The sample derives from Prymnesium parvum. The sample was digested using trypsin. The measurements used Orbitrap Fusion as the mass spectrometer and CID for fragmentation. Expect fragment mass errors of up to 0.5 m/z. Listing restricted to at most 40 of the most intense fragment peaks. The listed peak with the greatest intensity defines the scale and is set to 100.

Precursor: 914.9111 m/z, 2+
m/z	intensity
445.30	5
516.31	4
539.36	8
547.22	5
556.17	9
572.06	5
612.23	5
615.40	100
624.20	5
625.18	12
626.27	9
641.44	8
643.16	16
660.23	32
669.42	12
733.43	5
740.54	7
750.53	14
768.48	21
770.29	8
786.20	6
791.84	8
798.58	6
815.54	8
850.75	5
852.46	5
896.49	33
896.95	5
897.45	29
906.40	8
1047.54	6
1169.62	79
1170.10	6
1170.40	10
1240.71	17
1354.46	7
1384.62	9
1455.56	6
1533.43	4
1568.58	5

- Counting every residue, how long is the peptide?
  Peptide length = 17 residues.

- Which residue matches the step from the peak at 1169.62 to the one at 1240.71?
  The gap is 71.09, which matches alanine (A), residue mass 71.04.

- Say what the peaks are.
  [(445.30, "y4"), (556.17, "y5-NH3"), (572.06, "b6-NH3"), (643.16, "b7-NH3"), (660.23, "b7"), (669.42, "y6-H2O"), (791.84, "y15²⁺"), (798.58, "y7-NH3"), (815.54, "y7"), (1169.62, "y10"), (1240.71, "y11"), (1384.62, "b13"), (1455.56, "b14"), (1568.58, "b15")]

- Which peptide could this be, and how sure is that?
  DMGGNNAPQEQNQAINK
Assignment confidence: near certain, 99%

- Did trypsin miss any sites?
  None present.

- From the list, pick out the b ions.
  b7, b13, b14 and b15.